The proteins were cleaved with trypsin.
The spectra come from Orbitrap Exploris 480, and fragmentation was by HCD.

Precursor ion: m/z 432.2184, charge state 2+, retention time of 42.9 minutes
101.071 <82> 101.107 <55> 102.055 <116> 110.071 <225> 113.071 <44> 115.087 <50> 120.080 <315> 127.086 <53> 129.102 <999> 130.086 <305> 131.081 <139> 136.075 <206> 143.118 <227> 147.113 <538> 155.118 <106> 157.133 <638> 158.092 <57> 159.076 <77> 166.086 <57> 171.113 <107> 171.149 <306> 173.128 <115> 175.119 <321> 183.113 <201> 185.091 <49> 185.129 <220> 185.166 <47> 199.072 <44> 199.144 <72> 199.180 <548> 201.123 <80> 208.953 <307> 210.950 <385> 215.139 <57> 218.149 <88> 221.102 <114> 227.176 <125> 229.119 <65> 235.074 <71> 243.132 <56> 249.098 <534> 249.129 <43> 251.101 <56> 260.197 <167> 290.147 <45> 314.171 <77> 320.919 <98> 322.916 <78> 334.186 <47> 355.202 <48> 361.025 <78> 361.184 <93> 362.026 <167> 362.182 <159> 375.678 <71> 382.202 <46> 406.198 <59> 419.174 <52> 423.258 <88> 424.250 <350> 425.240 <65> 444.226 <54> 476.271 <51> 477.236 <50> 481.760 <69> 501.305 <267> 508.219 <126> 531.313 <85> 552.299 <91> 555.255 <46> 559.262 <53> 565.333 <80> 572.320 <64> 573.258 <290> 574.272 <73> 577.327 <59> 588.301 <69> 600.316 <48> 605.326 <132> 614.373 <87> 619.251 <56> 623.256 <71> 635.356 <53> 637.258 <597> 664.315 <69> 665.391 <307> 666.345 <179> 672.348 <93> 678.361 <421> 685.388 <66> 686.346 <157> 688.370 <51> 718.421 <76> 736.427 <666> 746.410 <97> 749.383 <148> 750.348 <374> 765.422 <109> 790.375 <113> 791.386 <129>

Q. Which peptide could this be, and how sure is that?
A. ILEM(+15.99)ADR - secure

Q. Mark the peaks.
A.
* 102.055 = Imm-E
* 158.092 = y1-NH3
* 175.119 = y1
* 199.180 = a2
* 227.176 = b2
* 290.147 = y2
* 361.184 = y3
* 375.678 = y6^2+
* 508.219 = y4
* 619.251 = y5-H2O
* 637.258 = y5
* 686.346 = y6-CH4SO
* 750.348 = y6
Another precursor seems to contribute: KALEYLK, charge 2, m/z 432.76; its peaks: y1 147.113, y2 260.197, y3 423.258, y5 665.391, b6 718.421, y6 736.427